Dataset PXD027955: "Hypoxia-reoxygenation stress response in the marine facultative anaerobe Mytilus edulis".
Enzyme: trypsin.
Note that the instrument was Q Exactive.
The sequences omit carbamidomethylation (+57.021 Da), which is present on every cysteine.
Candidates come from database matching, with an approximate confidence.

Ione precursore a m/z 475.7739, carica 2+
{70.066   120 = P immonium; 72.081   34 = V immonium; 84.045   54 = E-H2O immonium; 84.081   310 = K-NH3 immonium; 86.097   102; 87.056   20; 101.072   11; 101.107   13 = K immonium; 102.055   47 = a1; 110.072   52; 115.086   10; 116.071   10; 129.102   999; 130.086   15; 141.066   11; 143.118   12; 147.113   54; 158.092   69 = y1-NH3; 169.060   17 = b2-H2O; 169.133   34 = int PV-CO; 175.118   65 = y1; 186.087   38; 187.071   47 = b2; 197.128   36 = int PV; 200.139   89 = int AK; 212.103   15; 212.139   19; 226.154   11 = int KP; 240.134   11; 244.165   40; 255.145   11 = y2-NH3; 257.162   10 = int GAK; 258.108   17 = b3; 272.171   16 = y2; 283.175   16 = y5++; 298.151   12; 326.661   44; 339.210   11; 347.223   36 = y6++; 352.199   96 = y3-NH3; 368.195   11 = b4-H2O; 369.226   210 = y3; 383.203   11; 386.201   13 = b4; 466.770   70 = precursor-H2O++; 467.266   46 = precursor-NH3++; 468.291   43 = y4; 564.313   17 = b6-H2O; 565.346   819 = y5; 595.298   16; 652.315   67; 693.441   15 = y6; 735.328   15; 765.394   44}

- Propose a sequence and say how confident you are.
  EGAKPVPPR [firm, 99%]

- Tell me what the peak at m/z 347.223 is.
  Ion y6++ is the peak at m/z 347.223: the last 6 residues (KPVPPR), charge 2+.